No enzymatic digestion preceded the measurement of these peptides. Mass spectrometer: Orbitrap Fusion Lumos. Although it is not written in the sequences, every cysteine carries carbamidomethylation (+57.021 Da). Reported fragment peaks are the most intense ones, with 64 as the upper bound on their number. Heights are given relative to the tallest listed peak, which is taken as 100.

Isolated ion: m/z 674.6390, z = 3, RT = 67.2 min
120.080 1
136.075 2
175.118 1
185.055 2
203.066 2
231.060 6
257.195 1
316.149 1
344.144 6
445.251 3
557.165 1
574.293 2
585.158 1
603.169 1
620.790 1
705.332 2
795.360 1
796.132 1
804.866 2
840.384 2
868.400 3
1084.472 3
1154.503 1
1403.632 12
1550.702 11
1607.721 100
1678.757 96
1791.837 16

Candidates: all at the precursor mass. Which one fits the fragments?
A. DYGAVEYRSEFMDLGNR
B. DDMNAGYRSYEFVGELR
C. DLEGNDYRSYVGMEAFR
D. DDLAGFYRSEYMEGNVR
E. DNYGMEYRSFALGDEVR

Chosen: D (DDLAGFYRSEYMEGNVR).

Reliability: confident, 99%
Fragment ions:
| m/z | ion |
|---|---|
| 1607.72 | y13 |
| 1678.76 | y14 |
| 1791.84 | y15 |
| 1403.63 | y11 |
| 1550.70 | y12 |
| 344.14 | b3 |
| 231.06 | b2 |
| 868.40 | y7 |
| 445.25 | y4 |
| 1084.47 | y9 |
| 136.08 | imm(Y) |
| 705.33 | y6 |
| 203.07 | a2 |
| 574.29 | y5 |
| 795.36 | y13-H2O 2+ |
| 316.15 | a3 |
| 120.08 | imm(F) |
| 620.79 | y10 2+ |
| 175.12 | y1 |
| 1154.50 | b10 |